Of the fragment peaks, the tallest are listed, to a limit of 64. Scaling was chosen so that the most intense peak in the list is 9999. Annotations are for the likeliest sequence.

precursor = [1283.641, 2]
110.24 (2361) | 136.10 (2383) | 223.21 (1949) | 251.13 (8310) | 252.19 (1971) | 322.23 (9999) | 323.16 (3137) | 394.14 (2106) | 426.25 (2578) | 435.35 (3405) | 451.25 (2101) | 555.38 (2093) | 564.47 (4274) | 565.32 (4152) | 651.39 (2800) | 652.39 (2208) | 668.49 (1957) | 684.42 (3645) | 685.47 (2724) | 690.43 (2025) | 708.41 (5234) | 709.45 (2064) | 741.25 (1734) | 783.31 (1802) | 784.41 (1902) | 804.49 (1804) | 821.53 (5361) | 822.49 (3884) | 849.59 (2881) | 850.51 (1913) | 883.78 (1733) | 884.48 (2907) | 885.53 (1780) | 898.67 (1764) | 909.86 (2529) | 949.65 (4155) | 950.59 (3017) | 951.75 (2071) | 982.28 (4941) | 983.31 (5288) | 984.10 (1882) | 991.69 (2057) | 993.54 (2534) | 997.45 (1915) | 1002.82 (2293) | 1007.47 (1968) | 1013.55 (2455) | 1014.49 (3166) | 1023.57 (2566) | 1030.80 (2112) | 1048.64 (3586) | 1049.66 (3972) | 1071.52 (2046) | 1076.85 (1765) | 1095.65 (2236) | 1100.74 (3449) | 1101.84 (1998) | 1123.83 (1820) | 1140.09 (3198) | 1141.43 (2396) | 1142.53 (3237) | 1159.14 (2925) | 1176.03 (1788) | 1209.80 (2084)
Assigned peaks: y4 426.25, y5 555.38, y6 684.42, y8 884.48, y9 1013.55, b2 251.13, b3 322.23, b4 435.35, b5 564.47, b6 651.39, b7 708.41, b8 821.53, b9 949.65, b10 1048.64, b7-18 690.43, a2 223.21, imm(H) 110.24, imm(Y) 136.10, b7 isotope 709.45, y8 isotope 885.53, b9 isotope 950.59
Suggested sequence: LHALESGIQVDYVQETVEEHAAK - 99%
Modified residues: none
Formula: C112H176N30O39
Precursor neutral mass: 2565.267 Da
Order not fixed by the main ion series: L1-H2, D11-Q14, T16-V17, H20-K23

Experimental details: Peptides were generated by digestion with trypsin. Data were collected with HCD fragmentation on Orbitrap Fusion. Fragment m/z values are accurate only to about 0.5.